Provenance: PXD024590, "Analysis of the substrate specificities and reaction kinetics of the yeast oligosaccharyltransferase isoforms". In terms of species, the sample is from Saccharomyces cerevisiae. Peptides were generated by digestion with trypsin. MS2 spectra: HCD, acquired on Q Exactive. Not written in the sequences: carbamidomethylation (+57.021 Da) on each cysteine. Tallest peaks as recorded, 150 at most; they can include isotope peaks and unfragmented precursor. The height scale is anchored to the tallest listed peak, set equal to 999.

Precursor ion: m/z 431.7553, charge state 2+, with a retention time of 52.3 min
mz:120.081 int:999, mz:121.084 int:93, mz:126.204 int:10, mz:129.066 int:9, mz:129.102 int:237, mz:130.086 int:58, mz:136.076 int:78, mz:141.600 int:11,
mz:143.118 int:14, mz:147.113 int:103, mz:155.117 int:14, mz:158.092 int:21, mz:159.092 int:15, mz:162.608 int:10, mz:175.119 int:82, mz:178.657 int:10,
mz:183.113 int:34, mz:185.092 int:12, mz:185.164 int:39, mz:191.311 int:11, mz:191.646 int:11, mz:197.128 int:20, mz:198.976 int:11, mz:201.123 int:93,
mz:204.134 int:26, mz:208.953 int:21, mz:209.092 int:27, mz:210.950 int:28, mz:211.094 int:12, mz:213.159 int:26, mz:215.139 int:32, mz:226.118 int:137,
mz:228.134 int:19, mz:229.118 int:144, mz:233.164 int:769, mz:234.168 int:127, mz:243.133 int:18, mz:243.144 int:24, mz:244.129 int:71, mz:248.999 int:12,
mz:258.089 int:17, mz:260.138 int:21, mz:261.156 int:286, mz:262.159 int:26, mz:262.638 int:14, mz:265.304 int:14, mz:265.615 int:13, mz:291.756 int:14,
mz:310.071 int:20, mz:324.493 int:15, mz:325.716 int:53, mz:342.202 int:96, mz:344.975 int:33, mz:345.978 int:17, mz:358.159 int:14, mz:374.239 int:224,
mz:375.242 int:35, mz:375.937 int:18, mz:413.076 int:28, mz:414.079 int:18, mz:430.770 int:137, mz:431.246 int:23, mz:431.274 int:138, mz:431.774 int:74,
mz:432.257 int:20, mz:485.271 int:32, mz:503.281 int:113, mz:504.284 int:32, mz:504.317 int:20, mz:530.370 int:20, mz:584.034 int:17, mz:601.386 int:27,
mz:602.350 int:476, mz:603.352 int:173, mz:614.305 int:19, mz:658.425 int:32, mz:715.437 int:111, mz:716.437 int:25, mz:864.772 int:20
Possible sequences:
  FLVELNK (very high)
Formula: C41H67N9O11
Precursor mass error: +0.0 ppm
Backbone bonds with an ion: 6 of 6
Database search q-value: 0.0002
Neutral mass: 861.496 Da
Residues whose order the peaks leave open: none
Assignments: 120.081 is Imm-F | 233.164 is a2 | 602.350 is b5 | 261.156 is b2 | 129.102 is y1-H2O | 374.239 is y3 | 603.352 is b5 iso1 | 229.118 is int(VE) | 234.168 is a2 iso1 | 503.281 is y4 | 715.437 is y6 | 147.113 is y1 | 342.202 is int(LVE) | 201.123 is int(VE-CO) | 121.084 is Imm-F iso1 | 244.129 is y2-NH3 | 130.086 is y1-NH3 | 185.164 is int(LV-CO) | 375.242 is y3 iso1 | 485.271 is y4-H2O | 215.139 is int(EL-CO) | 504.284 is y4 iso1 | 213.159 is int(LV) | 262.159 is b2 iso1 | 716.437 is y6 iso1 | 243.144 is b2-H2O | 228.134 is int(LN) | 243.133 is int(EL)